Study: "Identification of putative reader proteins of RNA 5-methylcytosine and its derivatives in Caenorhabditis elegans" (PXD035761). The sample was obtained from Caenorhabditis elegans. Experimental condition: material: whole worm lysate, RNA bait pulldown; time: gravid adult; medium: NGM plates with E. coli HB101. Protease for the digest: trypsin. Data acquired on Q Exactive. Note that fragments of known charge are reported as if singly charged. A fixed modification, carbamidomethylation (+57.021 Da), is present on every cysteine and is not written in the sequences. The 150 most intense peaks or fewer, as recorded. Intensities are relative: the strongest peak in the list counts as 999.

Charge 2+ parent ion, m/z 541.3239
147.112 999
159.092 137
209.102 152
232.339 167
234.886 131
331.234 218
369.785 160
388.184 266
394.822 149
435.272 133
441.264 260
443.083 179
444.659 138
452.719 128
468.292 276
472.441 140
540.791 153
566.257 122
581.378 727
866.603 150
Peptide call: (pyro)-QYLLLHALK (confidence 99%)
Theoretical neutral mass: 1080.6332 Da
Share of listed intensity explained: 58%
Bond coverage: 5 of 8
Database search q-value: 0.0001
Protein match: Cullin-associated NEDD8-dissociated protein 1 (cand-1, G5ED41)
Organism: Caenorhabditis elegans
Observed mass: 1080.633 Da
Order not shown by the fragments: Q1-L3, A7-L8
Annotated peaks: y1 = 147.112, internal HA = 209.102, y3 = 331.234, b3 = 388.184, internal LLHA = 435.272, y4 = 468.292, y5 = 581.378